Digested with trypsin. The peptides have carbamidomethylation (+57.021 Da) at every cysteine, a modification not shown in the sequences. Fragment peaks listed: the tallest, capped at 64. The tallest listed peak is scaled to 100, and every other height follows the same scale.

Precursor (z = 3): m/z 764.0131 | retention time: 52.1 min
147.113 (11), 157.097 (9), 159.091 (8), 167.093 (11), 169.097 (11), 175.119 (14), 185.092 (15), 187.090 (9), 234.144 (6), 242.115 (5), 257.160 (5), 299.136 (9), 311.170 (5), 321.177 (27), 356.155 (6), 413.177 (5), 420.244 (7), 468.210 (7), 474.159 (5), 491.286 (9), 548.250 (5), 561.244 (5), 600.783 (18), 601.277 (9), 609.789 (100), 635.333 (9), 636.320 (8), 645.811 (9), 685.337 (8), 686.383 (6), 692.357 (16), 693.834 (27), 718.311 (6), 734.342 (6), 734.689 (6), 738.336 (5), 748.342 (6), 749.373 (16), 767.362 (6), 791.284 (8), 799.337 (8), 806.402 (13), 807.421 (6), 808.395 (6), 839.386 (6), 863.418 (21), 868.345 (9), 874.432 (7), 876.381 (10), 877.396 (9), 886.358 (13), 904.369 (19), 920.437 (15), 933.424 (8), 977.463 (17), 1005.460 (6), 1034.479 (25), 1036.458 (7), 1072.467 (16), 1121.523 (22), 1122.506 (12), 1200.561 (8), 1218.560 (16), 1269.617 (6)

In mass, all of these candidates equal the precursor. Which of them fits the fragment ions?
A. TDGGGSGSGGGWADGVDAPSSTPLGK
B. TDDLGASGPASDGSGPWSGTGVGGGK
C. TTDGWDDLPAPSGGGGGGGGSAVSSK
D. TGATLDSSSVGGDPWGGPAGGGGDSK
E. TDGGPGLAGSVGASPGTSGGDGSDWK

Select C (TTDGWDDLPAPSGGGGGGGGSAVSSK). The b and y ions that match come to 1 for A, 1 for B, 20 for C, 2 for D and 1 for E.

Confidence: 99%
Ion assignments: y16++ (609.789), y18++ (693.834), y3+ (321.177), y14+ (1034.479), y15+ (1121.523), y11+ (863.418), b8+ (904.369), y16-H2O++ (600.783), y13+ (977.463), b10+ (1072.467), y16+ (1218.560), y9+ (749.373), y8+ (692.357), y12+ (920.437), b2-H2O+ (185.092), b8-H2O+ (886.358), y10+ (806.402), PA internal (169.097), y1+ (147.113), y16-NH3++ (601.277), y5+ (491.286), y7+ (635.333), PSGG internal (299.136), immonium W (159.091), b7+ (791.284), y16-H2O+ (1200.561), y4+ (420.244), y2+ (234.144), PSGGG internal (356.155), PSG internal (242.115), DGWD internal (474.159), PSGGGG internal (413.177)